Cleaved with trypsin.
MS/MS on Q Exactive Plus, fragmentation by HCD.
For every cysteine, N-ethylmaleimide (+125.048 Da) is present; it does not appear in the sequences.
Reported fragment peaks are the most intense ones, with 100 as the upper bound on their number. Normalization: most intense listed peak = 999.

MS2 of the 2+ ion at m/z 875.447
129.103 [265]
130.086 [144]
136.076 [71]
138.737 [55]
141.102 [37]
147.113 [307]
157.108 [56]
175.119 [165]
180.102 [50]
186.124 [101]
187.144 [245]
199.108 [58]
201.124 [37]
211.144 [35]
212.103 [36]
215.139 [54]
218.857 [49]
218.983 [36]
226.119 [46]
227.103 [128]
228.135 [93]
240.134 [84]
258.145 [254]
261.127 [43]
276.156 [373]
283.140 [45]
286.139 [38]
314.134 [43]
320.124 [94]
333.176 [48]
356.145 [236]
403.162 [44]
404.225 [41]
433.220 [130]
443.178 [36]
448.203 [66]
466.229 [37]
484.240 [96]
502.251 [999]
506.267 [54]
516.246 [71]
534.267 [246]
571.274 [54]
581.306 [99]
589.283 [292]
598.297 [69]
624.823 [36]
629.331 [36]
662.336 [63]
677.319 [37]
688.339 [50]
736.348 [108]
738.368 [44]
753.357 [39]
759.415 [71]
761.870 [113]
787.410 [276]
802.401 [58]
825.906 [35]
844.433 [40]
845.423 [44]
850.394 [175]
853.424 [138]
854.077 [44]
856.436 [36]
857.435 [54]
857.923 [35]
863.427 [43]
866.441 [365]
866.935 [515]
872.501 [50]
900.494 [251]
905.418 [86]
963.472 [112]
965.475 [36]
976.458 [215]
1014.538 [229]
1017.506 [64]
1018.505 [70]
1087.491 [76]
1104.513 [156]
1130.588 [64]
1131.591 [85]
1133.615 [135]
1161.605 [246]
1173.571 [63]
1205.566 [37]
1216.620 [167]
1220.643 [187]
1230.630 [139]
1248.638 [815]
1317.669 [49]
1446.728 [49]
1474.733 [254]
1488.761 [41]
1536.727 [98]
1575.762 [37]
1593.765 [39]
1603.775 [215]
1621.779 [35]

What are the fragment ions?
147.113	y(1)
276.156	y(2)
502.251	y(4)
589.283	y(5)
736.348	y(6)
850.394	y(7)
963.472	y(8)
1216.620	y(11)
1317.669	y(12)
433.220	b(3)
534.267	b(4)
688.339	b(6)
787.410	b(7)
900.494	b(8)
1014.538	b(9)
1161.605	b(10)
581.306	b(10)²⁺
1248.638	b(11)
624.823	b(11)²⁺
1474.733	b(13)
1603.775	b(14)
129.103	y(1)-H2O
130.086	y(1)-NH3
258.145	y(2)-H2O
484.240	y(4)-H2O
571.274	y(5)-H2O
1575.762	y(14)-H2O
1230.630	b(11)-H2O
759.415	a(7)
872.501	a(8)
1133.615	a(10)
1220.643	a(11)
866.441	parent-H2O²⁺
866.935	parent-NH3²⁺
199.108	internal TP
227.103	internal PE
228.135	internal LN
314.134	internal SPE
356.145	internal PEE
443.178	internal SPEE

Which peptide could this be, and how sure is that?
RFETPGVLNFSPEEK
Confidence: 99%
Other candidates: n/a